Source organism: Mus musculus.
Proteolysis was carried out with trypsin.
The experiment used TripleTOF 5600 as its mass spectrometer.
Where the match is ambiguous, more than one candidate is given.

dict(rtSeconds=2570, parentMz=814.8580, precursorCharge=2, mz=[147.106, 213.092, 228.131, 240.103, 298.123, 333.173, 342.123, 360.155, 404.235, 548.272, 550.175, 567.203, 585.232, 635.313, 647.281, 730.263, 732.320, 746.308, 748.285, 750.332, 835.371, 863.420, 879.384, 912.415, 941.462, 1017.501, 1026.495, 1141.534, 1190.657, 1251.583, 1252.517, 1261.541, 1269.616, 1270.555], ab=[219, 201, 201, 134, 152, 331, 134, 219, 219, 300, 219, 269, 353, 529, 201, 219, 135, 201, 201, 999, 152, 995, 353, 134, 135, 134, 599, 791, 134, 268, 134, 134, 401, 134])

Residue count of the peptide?
A total of 14 residues.

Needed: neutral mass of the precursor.
Subtract 1.00728 from the m/z and multiply the result by 2: 1627.701 Da.

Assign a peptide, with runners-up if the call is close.
ETEQDYLDSGSAWK
Estimated confidence: 0.99

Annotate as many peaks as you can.
342.123: b3-H2O; 404.235: y3; 548.272: y5; 635.313: y6; 732.320: y7-H2O; 748.285: b6-H2O; 750.332: y7; 863.420: y8; 879.384: b7; 1026.495: y9; 1141.534: y10; 1251.583: y11-H2O